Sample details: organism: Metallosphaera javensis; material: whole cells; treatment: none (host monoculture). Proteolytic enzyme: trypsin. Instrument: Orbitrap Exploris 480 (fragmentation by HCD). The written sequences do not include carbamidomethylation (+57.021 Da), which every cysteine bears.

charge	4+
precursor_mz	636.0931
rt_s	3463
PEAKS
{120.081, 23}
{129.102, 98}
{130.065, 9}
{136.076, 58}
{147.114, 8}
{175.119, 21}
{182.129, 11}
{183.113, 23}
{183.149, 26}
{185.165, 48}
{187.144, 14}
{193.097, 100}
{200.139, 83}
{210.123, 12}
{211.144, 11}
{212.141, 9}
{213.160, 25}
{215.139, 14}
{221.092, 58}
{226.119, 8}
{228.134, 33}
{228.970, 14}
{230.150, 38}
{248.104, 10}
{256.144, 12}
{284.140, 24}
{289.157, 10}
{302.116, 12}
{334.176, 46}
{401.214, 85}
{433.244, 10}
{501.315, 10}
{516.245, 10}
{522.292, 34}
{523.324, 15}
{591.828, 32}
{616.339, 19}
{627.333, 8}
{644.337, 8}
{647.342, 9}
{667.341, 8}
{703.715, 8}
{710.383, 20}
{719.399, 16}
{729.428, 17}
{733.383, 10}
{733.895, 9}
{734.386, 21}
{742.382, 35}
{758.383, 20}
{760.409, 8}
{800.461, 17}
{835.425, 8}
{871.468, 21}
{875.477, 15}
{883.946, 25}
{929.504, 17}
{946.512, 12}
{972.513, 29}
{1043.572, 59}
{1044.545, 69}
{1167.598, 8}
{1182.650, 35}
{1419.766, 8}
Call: GYLVITKPWPGM(ox)PLTINKDPER
How sure: secure
PTMs: oxidation on M12 | Intensity explained: 41% | Order taken from the database: G1-Y2, I5-K7, P10-M12, P13-L14, P20-E21
Peak identities:
Y immonium	136.08
y1+	175.12
a2+	193.10
b2+	221.09
internal-PGM(ox)	302.12
b3+	334.18
y3+	401.21
b4+	433.24
y4+	516.25
y10++	591.83
y5+	644.34
y18+++	703.72
y13-CH4SO++	710.38
y13-H2O++	733.38
y13++	742.38
y6+	758.38
y14++	835.43
y7+	871.47
y15++	883.95
y8+	972.51
y10+	1182.65
y13-CH4SO+	1419.77